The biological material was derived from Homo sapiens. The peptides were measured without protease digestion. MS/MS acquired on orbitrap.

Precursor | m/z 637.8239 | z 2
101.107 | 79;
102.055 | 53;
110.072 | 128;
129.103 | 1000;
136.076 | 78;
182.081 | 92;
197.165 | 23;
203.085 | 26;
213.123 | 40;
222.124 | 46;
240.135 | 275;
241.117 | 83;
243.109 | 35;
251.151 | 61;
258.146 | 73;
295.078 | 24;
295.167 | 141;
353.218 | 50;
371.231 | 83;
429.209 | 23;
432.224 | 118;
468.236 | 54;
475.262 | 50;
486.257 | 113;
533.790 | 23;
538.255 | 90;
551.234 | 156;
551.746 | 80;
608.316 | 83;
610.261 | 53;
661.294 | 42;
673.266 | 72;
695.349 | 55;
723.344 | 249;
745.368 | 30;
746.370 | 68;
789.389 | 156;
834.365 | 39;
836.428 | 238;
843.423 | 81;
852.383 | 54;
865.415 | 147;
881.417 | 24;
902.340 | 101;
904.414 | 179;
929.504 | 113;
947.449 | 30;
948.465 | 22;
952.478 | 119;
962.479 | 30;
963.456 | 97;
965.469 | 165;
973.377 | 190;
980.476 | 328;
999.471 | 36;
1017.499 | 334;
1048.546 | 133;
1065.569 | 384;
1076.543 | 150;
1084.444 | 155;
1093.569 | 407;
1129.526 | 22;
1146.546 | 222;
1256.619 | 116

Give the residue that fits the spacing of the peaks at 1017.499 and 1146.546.
Delta = 129.047; match: glutamate (E) (residue mass 129.043).

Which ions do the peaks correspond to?
a1	101.107
imm E	102.055
imm H	110.072
imm Y	136.076
y1	182.081
b2-H2O	240.135
b2-NH3	241.117
int(HL)	251.151
b2	258.146
y2	295.167
b3-H2O	353.218
b3	371.231
y3	432.224
b4	486.257
y5	661.294
y6	789.389
b7	843.423
y7	904.414
b8-H2O	962.479
b8-NH3	963.456
b8	980.476
y8	1017.499
a9	1065.569
b9-NH3	1076.543
b9	1093.569
y9-NH3	1129.526
y9	1146.546

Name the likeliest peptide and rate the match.
KEIDKNDHLY [99%]

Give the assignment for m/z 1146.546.
That's y9 at m/z 1146.546, in other words the last 9 residues (EIDKNDHLY), charge 1+.

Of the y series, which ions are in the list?
y1, y2, y3, y5, y6, y7, y8 and y9.

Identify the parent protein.
Melanoma-associated antigen D2 (MAGED2, Q9UNF1), residues 337 to 346.

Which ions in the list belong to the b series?
b2, b3, b4, b7, b8 and b9.